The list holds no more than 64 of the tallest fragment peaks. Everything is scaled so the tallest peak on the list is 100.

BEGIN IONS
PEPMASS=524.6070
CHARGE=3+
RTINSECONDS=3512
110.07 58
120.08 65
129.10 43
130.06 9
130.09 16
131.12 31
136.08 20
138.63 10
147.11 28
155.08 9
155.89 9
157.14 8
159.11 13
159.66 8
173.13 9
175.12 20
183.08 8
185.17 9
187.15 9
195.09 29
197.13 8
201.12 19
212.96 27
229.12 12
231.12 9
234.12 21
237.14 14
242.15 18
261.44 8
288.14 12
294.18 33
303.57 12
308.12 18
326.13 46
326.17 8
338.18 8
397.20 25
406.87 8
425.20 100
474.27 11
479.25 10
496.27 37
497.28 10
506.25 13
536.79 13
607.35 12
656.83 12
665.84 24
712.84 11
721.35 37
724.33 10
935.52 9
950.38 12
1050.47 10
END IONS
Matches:
#1 LQEEHSLQDVVFK 99%
Modifications: none
Elemental formula: C70H110N18O23
Calculated monoisotopic mass: 1570.7991 Da
Explained intensity: 37%
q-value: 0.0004
Species: Bos taurus
Neutral mass: 1570.799 Da
Order not shown by the fragments: L1-Q2, L7-Q8, D9-V10
Ions assigned: [(110.07, "Imm-H"), (120.08, "Imm-F"), (129.10, "y1-H2O"), (130.09, "y1-NH3"), (147.11, "y1"), (197.13, "y3++"), (242.15, "b2"), (294.18, "y2"), (536.79, "y9++"), (607.35, "y5"), (656.83, "y11-H2O++"), (665.84, "y11++"), (721.35, "y12-NH3++"), (724.33, "b6"), (935.52, "y8")]

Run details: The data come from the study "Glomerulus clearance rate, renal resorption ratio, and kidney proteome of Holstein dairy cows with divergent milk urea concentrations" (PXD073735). The biological material was derived from Bos taurus. Sample conditions: strain: German Holstein; material: kidney cortex and medulla; medium: total mixed ration, 15% crude protein. Cleaved with trypsin. Tandem mass spectra were obtained on Q Exactive HF.